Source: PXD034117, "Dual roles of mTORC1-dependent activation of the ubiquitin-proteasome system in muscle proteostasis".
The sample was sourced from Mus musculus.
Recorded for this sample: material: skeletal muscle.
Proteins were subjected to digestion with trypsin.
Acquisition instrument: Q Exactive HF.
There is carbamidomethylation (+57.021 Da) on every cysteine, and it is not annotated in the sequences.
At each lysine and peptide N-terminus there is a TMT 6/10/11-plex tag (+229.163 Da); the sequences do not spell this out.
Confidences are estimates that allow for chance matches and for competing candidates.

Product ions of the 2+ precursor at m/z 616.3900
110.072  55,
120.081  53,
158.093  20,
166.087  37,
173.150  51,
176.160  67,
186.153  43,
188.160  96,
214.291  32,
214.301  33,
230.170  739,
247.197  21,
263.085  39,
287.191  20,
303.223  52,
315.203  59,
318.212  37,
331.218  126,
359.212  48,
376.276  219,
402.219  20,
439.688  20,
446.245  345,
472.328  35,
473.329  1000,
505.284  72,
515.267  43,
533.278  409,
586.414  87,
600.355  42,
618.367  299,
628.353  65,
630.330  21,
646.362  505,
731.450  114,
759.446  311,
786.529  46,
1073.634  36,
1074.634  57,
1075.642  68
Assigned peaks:
| m/z | ion |
|---|---|
| 376.276 | y_1 |
| 473.329 | y_2 |
| 586.414 | y_3 |
| 786.529 | y_5 |
| 331.218 | b_1 |
| 446.245 | b_2 |
| 533.278 | b_3 |
| 646.362 | b_4 |
| 759.446 | b_5 |
| 515.267 | b_3-H2O |
| 628.353 | b_4-H2O |
| 303.223 | a_1 |
| 505.284 | a_3 |
| 618.367 | a_4 |
| 731.450 | a_5 |
| 230.170 | tag ion |
Sequences that fit:
  TDSLLPK	0.99
Chemical formula: C50[13C]8H100N10[15N]2O16 | Calculated monoisotopic mass: 1230.7589 Da | Precursor mass error: +5.3 ppm | Share of listed intensity explained: 81% | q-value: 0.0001 | Taxon: Mus musculus | Precursor neutral mass: 1230.765 Da | Stretches of unproven order: none